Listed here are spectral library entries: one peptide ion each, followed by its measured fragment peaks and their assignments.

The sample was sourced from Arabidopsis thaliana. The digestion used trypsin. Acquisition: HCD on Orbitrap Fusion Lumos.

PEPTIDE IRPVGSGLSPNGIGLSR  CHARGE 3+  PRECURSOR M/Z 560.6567
749.36:1.00
862.45:0.90
258.15:0.63
618.32:0.52
744.37:0.36
159.08:0.31
743.37:0.25
961.51:0.24
263.14:0.23
235.14:0.22
813.46:0.21 "y8"
857.46:0.19
667.39:0.17 "b7"
213.12:0.17
262.15:0.16 "y2"
185.16:0.14
867.51:0.14 "b9"
407.23:0.14 "y8²⁺"
432.26:0.13 "y4"
213.16:0.13
372.69:0.12
391.19:0.12
793.41:0.11
371.23:0.11
504.28:0.11
299.14:0.10
175.12:0.10 "y1"
227.10:0.10
602.36:0.10 "y6"
780.47:0.10 "b8"
716.40:0.10 "y7"
355.16:0.09
199.11:0.09
159.09:0.09
178.35:0.09
372.19:0.08
666.38:0.08
893.51:0.08
848.43:0.07
217.14:0.07
429.23:0.07
856.45:0.07
662.36:0.07
147.11:0.07
839.51:0.06 "a9"
765.45:0.06
169.13:0.06
916.49:0.06
1022.54:0.06
675.30:0.05
844.43:0.05
732.34:0.05
531.29:0.05 "b11-NH3²⁺"
875.49:0.05
604.25:0.05
956.49:0.05
752.48:0.04 "a8"
212.10:0.04
601.30:0.04
634.32:0.04
849.48:0.04
740.93:0.04
201.12:0.04
279.13:0.04
Conf.: firm, 99%

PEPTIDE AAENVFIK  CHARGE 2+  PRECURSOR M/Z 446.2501
115.09:1.00 "a2"
749.42:0.72 "y6"
143.08:0.70 "b2"
147.11:0.40 "y1"
620.38:0.40 "y5"
407.27:0.39 "y3"
820.46:0.30 "y7"
260.20:0.29 "y2"
343.16:0.28 "int. ENV"
576.29:0.26
501.30:0.22
120.08:0.20 "imm F"
130.09:0.16 "y1-NH3"
490.23:0.16 "int. ENVF"
325.15:0.16 "int. ENV-H2O"
361.19:0.15 "int. NVF"
731.41:0.15 "y6-H2O"
102.05:0.14 "imm E"
129.10:0.14 "y1-H2O"
136.08:0.13
173.09:0.13 "int. AE-CO"
506.33:0.12 "y4"
360.03:0.12
244.09:0.12 "int. EN"
201.09:0.12 "int. AE"
615.35:0.11
204.13:0.11
705.39:0.11
472.22:0.10
214.12:0.09 "int. NV"
249.16:0.09
689.37:0.09
778.41:0.08
297.16:0.07
233.16:0.07 "int. FI-CO"
414.20:0.07 "int. AENV"
315.13:0.07 "int. AEN"
519.27:0.06
203.07:0.06
362.19:0.06
603.33:0.06
186.12:0.06 "int. NV-CO"
141.07:0.06
175.12:0.06
462.24:0.05
561.27:0.05
201.12:0.05
157.06:0.04
115.05:0.04
247.14:0.04 "int. VF"
175.07:0.04
359.03:0.04
226.08:0.04 "int. EN-H2O"
473.21:0.04
444.22:0.04
243.11:0.04
186.09:0.04
760.39:0.04
242.19:0.03 "y2-H2O"
261.16:0.03 "int. FI"
427.20:0.03
272.12:0.03 "b3"
474.27:0.03 "int. NVFI"
777.41:0.03
Conf.: firm, 99%

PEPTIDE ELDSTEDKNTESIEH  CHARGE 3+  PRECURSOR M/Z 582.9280
156.08:1.00 "y1"
215.14:0.83 "a2"
197.13:0.80
752.83:0.70 "y13²⁺"
695.31:0.52 "y12²⁺"
225.12:0.51 "b2-H2O"
485.24:0.49 "y4"
285.12:0.36 "y2"
651.80:0.36 "y11²⁺"
267.11:0.35 "y2-H2O"
340.15:0.33 "b3-H2O"
178.35:0.30
745.32:0.28
592.27:0.27 "y10-H2O²⁺"
601.77:0.26 "y10²⁺ isotope"
744.33:0.26 "y13-H2O²⁺ isotope"
601.27:0.26 "y10²⁺"
919.42:0.24
614.28:0.23 "y5"
829.38:0.23 "y7"
737.88:0.23
715.33:0.22 "y6"
729.35:0.21
643.29:0.21 "y11-NH3²⁺"
536.75:0.21 "y9²⁺"
686.31:0.20 "y12-H2O²⁺"
686.81:0.20 "y12-NH3²⁺"
147.11:0.20
175.07:0.19 "int. DS-CO"
234.14:0.19
990.47:0.18
656.32:0.17
743.83:0.16 "y13-H2O²⁺"
203.07:0.16 "int. DS"
681.36:0.15
730.36:0.15
475.25:0.15
243.13:0.15 "b2"
696.31:0.14
642.79:0.14 "y11-H2O²⁺"
427.18:0.14 "b4-H2O"
573.79:0.14
528.24:0.13 "y9-NH3²⁺"
949.51:0.13
244.13:0.13 "int. DK"
358.16:0.13 "b3"
761.35:0.13
226.12:0.12
739.35:0.12
492.22:0.12
571.27:0.12
294.15:0.11
669.29:0.11
755.93:0.11
668.80:0.11
852.45:0.11
694.81:0.11
276.17:0.11
175.12:0.11
479.24:0.10 "y8²⁺"
565.26:0.10
398.20:0.10 "y3"
596.27:0.10 "y5-H2O"
370.18:0.10
Conf.: firm, 99%